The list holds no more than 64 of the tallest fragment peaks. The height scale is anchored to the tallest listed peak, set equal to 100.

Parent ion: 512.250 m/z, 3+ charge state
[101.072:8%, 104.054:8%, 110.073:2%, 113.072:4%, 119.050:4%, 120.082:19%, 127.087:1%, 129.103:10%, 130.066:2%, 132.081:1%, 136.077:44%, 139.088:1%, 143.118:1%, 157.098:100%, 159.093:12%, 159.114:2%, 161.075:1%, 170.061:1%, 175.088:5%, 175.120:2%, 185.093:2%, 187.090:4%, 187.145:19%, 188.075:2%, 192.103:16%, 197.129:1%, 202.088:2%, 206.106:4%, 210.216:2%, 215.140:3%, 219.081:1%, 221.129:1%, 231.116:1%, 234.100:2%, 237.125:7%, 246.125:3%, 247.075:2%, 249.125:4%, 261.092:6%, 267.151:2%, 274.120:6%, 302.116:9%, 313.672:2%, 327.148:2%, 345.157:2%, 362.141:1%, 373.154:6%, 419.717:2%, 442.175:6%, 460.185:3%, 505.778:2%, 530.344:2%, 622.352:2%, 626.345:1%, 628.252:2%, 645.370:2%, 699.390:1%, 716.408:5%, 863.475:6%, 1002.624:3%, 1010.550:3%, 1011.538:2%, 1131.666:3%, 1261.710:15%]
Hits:
#1 YTMEFFADRLNK	90%
Modified residues: none; Bond coverage: 5 of 11; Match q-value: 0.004; Neutral mass: 1533.728 Da; Stretches of unproven order: Y1-E4, R9-K12
Ion assignments:
[101.072:8% <none>, 104.054:8% <imm M>, 110.073:2% <none>, 113.072:4% <none>, 119.050:4% <none>, 120.082:19% <imm F>, 127.087:1% <none>, 129.103:10% <y1-H2O>, 130.066:2% <none>, 132.081:1% <none>, 136.077:44% <imm Y>, 139.088:1% <none>, 143.118:1% <none>, 157.098:100% <none>, 159.093:12% <none>, 159.114:2% <none>, 161.075:1% <none>, 170.061:1% <none>, 175.088:5% <none>, 175.120:2% <none>, 185.093:2% <none>, 187.090:4% <none>, 187.145:19% <none>, 188.075:2% <none>, 192.103:16% <none>, 197.129:1% <none>, 202.088:2% <none>, 206.106:4% <none>, 210.216:2% <none>, 215.140:3% <none>, 219.081:1% <none>, 221.129:1% <none>, 231.116:1% <none>, 234.100:2% <none>, 237.125:7% <a2>, 246.125:3% <none>, 247.075:2% <none>, 249.125:4% <none>, 261.092:6% <none>, 267.151:2% <none>, 274.120:6% <none>, 302.116:9% <none>, 313.672:2% <none>, 327.148:2% <none>, 345.157:2% <none>, 362.141:1% <internal TME>, 373.154:6% <none>, 419.717:2% <none>, 442.175:6% <none>, 460.185:3% <none>, 505.778:2% <y8(2+)>, 530.344:2% <y4>, 622.352:2% <none>, 626.345:1% <none>, 628.252:2% <none>, 645.370:2% <y5>, 699.390:1% <y6-NH3>, 716.408:5% <y6>, 863.475:6% <y7>, 1002.624:3% <none>, 1010.550:3% <y8>, 1011.538:2% <none>, 1131.666:3% <none>, 1261.710:15% <none>]

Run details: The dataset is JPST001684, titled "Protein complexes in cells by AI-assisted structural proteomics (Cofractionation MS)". The sample derives from Bacillus subtilis subsp. subtilis str. 168. Digestion protease: trypsin. What were the spectra measured on? Q Exactive.